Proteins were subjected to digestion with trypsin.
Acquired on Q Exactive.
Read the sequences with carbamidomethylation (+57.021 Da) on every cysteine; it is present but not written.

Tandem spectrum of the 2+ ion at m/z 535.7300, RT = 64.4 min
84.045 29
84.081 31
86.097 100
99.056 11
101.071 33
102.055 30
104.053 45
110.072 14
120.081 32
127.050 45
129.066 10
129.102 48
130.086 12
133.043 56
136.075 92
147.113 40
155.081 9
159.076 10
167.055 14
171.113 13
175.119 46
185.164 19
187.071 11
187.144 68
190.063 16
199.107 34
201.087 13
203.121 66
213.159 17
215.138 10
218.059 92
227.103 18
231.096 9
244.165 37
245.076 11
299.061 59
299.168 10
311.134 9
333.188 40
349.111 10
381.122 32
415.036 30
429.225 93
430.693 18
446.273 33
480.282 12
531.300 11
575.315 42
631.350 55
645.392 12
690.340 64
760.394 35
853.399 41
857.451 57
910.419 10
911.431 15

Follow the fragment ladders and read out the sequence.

Precursor at m/z 535.7300 and 2+, hence neutral mass 1069.445 Da.

y-ion ladder, read starting at the C-terminus, from H2O plus a proton (19.018):
y1 175.119: +156.101 = R
y3 333.188: +158.069 = a gap that could be A + S, or G + T
y4 446.273: +113.085 = L/I
y5 575.315: +129.042 = E
y6 690.340: +115.025 = D
y7 853.399: +163.059 = Y
y8 910.419: +57.020 = G
Step from the last y ion to MH+: 160.03 = C(+57.02)

The b ladder begins at 1.007 (a proton) and is read from the N-terminus:
b2 218.059: +217.052 = a gap that could be C(+57.02) + G
b3 381.122: +163.063 = Y

What the steps support is CGYDEL(158.069 Da)R; they leave the rest open. Mass does not tell L from I, so L stands for either.

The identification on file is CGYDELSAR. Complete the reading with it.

- SA: calculated 158.069, observed 158.069
Its calculated mass is 1069.450 Da, and the precursor gives 1069.445.

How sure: confident
Peak labels: Imm-E-H2O 84.045, Imm-L/I 86.097, Imm-E 102.055, a1 133.043, Imm-Y 136.075, y1 175.119, a2 190.063, b2 218.059, y3 333.188, b3 381.122, y4 446.273, y5 575.315, y6 690.340, y7 853.399, y8 910.419